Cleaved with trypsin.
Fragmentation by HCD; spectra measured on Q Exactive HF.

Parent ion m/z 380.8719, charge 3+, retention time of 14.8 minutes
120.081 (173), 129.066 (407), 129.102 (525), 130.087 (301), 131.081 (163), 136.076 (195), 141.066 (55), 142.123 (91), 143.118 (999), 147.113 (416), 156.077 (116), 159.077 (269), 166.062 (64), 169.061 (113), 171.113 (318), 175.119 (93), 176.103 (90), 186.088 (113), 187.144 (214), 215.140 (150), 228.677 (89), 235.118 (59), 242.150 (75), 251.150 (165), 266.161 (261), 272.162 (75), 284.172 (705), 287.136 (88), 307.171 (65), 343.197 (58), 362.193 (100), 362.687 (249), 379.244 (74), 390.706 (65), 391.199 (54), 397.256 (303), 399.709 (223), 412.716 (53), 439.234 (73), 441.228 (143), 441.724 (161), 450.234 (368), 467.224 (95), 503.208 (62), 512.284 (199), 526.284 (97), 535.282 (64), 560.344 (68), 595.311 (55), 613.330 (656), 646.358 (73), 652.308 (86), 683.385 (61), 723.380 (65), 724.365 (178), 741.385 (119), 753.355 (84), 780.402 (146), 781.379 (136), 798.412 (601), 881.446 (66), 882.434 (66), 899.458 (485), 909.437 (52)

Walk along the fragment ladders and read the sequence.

For the precursor at m/z 380.8719 in charge state 3+, the neutral mass is 1139.594 Da.

y series, C-terminal residue first, counted from water plus a proton (19.018):
y1 147.113: +128.095 = K
y2 284.172: +137.059 = H
y3 397.256: +113.084 = L/I
y4 512.284: +115.028 = D
y5 613.330: +101.046 = T
y6 741.385: +128.055 = Q
y7 798.412: +57.027 = G
y8 899.458: +101.046 = T
From the final y ion to the full peptide (MH+): 241.14 = a mass that would fit L/I + Q

We read the b series from the N-terminus, starting from a proton (1.007):
b? 129.066: +128.059 = a mass that would fit Q, or A + G
b? 242.150: +113.084 = L/I
b? 343.197: +101.047 = T

What the steps support is [gap 128.059]LTGQTDLHK; they leave the rest open. Any L could be I.

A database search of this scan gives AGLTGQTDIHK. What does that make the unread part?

- AG: calculated 128.059, observed 128.059
Calculated mass 1139.593 Da; observed 1139.594 Da.

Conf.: 99%
Peak annotations: 129.066 is b2+, 129.102 is y1-H2O+, 130.087 is y1-NH3+, 131.081 is internal TG-CO, 141.066 is internal TG-H2O, 143.118 is internal GL-CO, 147.113 is y1+, 159.077 is internal TG, 171.113 is internal GL, 186.088 is internal GQ, 187.144 is internal LT-CO, 215.140 is internal LT, 242.150 is b3+, 251.150 is internal IH, 266.161 is y2-H2O+, 272.162 is internal GLT, 284.172 is y2+, 287.136 is internal TGQ, 307.171 is y5++, 343.197 is b4+, 362.193 is y6-H2O++, 362.687 is y6-NH3++, 379.244 is y3-H2O+, 390.706 is y7-H2O++, 391.199 is y7-NH3++, 397.256 is y3+, 399.709 is y7++, 441.228 is y8-H2O++, 441.724 is y8-NH3++, 450.234 is y8++, 467.224 is internal TDIH, 512.284 is y4+, 526.284 is y10-H2O++, 535.282 is y10++, 613.330 is y5+, 723.380 is y6-H2O+, 724.365 is y6-NH3+, 741.385 is y6+, 780.402 is y7-H2O+, 781.379 is y7-NH3+, 798.412 is y7+, 881.446 is y8-H2O+, 882.434 is y8-NH3+, 899.458 is y8+